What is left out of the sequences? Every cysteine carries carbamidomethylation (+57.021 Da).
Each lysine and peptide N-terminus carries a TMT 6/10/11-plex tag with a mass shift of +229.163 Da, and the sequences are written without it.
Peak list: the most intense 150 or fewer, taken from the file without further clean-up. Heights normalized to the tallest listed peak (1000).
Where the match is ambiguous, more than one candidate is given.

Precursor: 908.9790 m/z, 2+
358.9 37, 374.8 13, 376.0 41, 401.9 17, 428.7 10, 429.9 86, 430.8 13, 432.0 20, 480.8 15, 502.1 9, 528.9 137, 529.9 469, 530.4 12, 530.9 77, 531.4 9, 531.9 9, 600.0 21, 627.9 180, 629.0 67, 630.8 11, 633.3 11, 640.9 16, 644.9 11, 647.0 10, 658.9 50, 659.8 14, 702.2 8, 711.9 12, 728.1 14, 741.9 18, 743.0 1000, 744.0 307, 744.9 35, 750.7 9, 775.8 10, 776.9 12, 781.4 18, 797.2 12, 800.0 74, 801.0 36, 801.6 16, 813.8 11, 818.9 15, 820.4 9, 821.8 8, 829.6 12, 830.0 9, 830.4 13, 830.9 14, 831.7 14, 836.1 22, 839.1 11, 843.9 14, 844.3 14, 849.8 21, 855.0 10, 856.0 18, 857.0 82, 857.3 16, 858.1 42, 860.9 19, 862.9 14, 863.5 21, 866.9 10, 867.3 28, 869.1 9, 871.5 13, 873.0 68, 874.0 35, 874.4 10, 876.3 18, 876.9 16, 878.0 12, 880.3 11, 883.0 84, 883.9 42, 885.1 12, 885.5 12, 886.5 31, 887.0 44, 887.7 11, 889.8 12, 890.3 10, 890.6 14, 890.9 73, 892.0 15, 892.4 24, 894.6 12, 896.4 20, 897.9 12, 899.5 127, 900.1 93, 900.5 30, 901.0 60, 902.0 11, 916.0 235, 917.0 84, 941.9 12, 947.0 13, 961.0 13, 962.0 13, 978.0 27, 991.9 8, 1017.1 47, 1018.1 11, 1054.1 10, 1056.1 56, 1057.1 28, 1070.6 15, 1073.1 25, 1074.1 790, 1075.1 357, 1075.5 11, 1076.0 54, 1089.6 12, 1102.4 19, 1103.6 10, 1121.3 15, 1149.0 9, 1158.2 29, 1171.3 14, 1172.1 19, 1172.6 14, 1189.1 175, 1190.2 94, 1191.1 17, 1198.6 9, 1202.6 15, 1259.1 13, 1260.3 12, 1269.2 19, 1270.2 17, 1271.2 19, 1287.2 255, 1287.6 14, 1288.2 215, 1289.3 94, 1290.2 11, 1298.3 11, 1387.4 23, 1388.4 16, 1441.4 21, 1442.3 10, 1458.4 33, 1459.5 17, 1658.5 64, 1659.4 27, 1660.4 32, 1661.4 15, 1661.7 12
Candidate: EAVVDGTPCEPGK
Probability correct: 99%
Molecular formula: C72[13C]8H131N17[15N]2O26S; Calculated monoisotopic mass: 1815.9442 Da; Mass error: -0.4 ppm; Backbone bonds with an ion: 10 of 12; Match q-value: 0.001; Protein's organism: Homo sapiens; Stretches of unproven order: P8-C9, P11-G12
Assignments:
* 376.0 = y1
* 429.9 = b2
* 430.8 = b2+i
* 528.9 = b3
* 529.9 = y3
* 600.0 = a4
* 627.9 = b4
* 629.0 = b4+i
* 658.9 = y4
* 659.8 = y4+i
* 743.0 = b5
* 744.0 = b5+i
* 800.0 = b6
* 873.0 = a7
* 883.0 = b7-18
* 883.9 = b7-18+i
* 899.5 = p-18^2
* 916.0 = y6
* 917.0 = y6+i
* 1017.1 = y7
* 1018.1 = y7+i
* 1056.1 = y8-18
* 1074.1 = y8
* 1075.1 = y8+i
* 1158.2 = b9
* 1189.1 = y9
* 1190.2 = y9+i
* 1287.2 = b10
* 1288.2 = y10
* 1289.3 = y10+i
* 1387.4 = y11
* 1388.4 = y11+i
* 1458.4 = y12
* 1459.5 = y12+i

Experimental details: Sample species: Homo sapiens. Recorded for this sample: material: lens capsule; fraction: 17% acetonitrile elution step. Proteins were cut into peptides with trypsin. Spectra from Orbitrap Fusion, fragmentation method CID. Low-resolution MS/MS; allow 0.5 m/z on fragment masses.